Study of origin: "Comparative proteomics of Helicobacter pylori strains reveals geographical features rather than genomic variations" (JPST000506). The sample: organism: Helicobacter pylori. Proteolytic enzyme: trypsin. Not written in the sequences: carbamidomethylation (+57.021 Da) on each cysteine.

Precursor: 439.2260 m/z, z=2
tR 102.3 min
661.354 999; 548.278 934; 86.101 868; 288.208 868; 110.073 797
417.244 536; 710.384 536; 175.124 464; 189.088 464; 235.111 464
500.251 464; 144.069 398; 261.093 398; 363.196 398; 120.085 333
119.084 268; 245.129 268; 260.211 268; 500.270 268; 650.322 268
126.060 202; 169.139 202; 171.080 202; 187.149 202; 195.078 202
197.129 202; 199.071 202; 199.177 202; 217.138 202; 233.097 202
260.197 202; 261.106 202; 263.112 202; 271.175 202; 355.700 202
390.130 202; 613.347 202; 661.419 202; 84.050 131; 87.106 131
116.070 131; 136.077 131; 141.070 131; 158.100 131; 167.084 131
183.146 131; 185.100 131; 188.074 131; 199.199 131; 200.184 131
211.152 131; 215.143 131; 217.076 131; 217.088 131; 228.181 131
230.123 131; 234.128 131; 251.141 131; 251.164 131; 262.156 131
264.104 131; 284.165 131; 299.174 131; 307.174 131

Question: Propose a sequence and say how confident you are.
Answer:
1) DTLMEIR | 0.99

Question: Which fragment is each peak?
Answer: 175.124 = y1; 288.208 = y2; 417.244 = y3; 548.278 = y4; 661.354 = y5; 217.076 = b2; 271.175 = y2-NH3; 199.071 = b2-H2O; 189.088 = a2

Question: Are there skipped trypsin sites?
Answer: Missed sites: 0.

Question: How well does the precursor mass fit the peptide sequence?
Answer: The error is -0.1 ppm relative to the theoretical m/z of 439.2260.